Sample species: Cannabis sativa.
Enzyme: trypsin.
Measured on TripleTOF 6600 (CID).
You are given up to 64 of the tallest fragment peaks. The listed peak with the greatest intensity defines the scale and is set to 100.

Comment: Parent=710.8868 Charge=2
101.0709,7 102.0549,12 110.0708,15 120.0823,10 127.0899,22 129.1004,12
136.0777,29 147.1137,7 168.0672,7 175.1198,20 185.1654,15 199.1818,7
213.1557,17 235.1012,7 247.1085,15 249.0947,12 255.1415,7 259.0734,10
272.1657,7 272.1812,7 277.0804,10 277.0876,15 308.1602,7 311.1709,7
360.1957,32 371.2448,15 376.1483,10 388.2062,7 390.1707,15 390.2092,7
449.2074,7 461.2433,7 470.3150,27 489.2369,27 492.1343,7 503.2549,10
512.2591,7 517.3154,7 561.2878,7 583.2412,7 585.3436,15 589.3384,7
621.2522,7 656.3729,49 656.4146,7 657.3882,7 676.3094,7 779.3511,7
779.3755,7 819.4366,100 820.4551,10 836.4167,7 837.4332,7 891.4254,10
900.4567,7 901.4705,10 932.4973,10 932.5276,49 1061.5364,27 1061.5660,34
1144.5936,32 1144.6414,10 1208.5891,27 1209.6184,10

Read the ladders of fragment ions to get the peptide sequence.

Precursor neutral mass is 1419.759 Da (m/z 710.8868, charge state 2+).

y ladder (C-terminus first), start = water + proton (19.018):
y1 175.1198: +156.1020 = R
y3 371.2448: +196.1250 = a mass that would fit P + V
y4 470.3150: +99.0702 = V
y5 585.3436: +115.0286 = D
y6 656.3729: +71.0293 = A
y7 819.4366: +163.0637 = Y
y8 932.5276: +113.0910 = L/I
y9 1061.5660: +129.0384 = E
y10 1208.5891: +147.0231 = M(+15.99)
MH+ - last y ion: 212.18 = a stretch that the mass alone does not identify

In the b series, reading runs from the N-terminus and begins at a proton (1.007):
b2 213.1557: +212.1484 = a mass that would fit L/I + V
b3 360.1957: +147.0400 = M(+15.99)
b4 489.2369: +129.0412 = E
b(n) 836.4167: +347.1798 = a stretch that the mass alone does not identify

The steps fix <gap 212.1484>M(ox)ELYADV<gap 196.1250>R, where a mass stands for residues that they leave open. Leu and Ile weigh the same, so both are written L.

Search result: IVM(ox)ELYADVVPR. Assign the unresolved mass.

212.1484 = IV (calculated 212.152)
196.1250 = VP (calculated 196.121)
Whole peptide: calculated 1419.743 Da, measured 1419.759.

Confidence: 0.99
Assigned peaks: 102.0549 E immonium | 136.0777 Y immonium | 175.1198 y1 | 185.1654 a2 | 213.1557 b2 | 255.1415 y2-NH3 | 259.0734 internal M(ox)E-H2O | 277.0876 internal M(ox)E | 360.1957 b3 | 371.2448 y3 | 390.1707 internal M(ox)EL | 449.2074 internal YADV | 461.2433 a4 | 470.3150 y4 | 489.2369 b4 | 585.3436 y5 | 656.3729 y6 | 819.4366 y7 | 836.4167 b7 | 932.5276 y8 | 1061.5660 y9 | 1208.5891 y10